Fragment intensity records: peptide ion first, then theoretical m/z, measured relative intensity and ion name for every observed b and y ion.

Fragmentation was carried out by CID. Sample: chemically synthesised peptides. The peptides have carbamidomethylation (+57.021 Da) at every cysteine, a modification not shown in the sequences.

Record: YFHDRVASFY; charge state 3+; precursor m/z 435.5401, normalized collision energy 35
MZ:182.081, int:1500, ion:y(1)+;
MZ:488.735, int:400, ion:b(8)++;
MZ:562.270, int:10000, ion:b(9)++

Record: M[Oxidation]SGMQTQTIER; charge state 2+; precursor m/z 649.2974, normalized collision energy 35
MZ:235.075, int:2340, ion:b(2)+;
MZ:292.096, int:1915, ion:b(3)+;
MZ:304.162, int:425, ion:y(2)+;
MZ:417.246, int:213, ion:y(3)+;
MZ:423.137, int:2340, ion:b(4)+;
MZ:438.233, int:2128, ion:y(7)++;
MZ:503.753, int:638, ion:y(8)++;
MZ:518.293, int:6597, ion:y(4)+;
MZ:532.264, int:1702, ion:y(9)++;
MZ:551.195, int:3191, ion:b(5)+;
MZ:575.780, int:2128, ion:y(10)++;
MZ:747.400, int:6172, ion:y(6)+;
MZ:780.302, int:1277, ion:b(7)+;
MZ:875.458, int:10000, ion:y(7)+;
MZ:1006.499, int:1489, ion:y(8)+;
MZ:1063.520, int:5532, ion:y(9)+;
MZ:1150.552, int:638, ion:y(10)+

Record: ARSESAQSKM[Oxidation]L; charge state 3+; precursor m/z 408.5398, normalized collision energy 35
MZ:132.102, int:845, ion:y(1)+;
MZ:247.636, int:563, ion:y(4)++;
MZ:266.130, int:423, ion:b(5)++;
MZ:279.137, int:1549, ion:y(2)+;
MZ:301.648, int:7744, ion:b(6)++;
MZ:311.665, int:8169, ion:y(5)++;
MZ:315.178, int:423, ion:b(3)+;
MZ:347.184, int:1549, ion:y(6)++;
MZ:365.678, int:8730, ion:b(7)++;
MZ:390.700, int:3098, ion:y(7)++;
MZ:407.232, int:282, ion:y(3)+;
MZ:444.220, int:563, ion:b(4)+;
MZ:473.241, int:1831, ion:b(9)++;
MZ:494.264, int:8311, ion:y(4)+;
MZ:531.252, int:4226, ion:b(5)+;
MZ:546.759, int:10000, ion:b(10)++;
MZ:602.289, int:4507, ion:b(6)+;
MZ:622.323, int:6338, ion:y(5)+;
MZ:730.348, int:423, ion:b(7)+;
MZ:817.380, int:141, ion:b(8)+;
MZ:945.475, int:1691, ion:b(9)+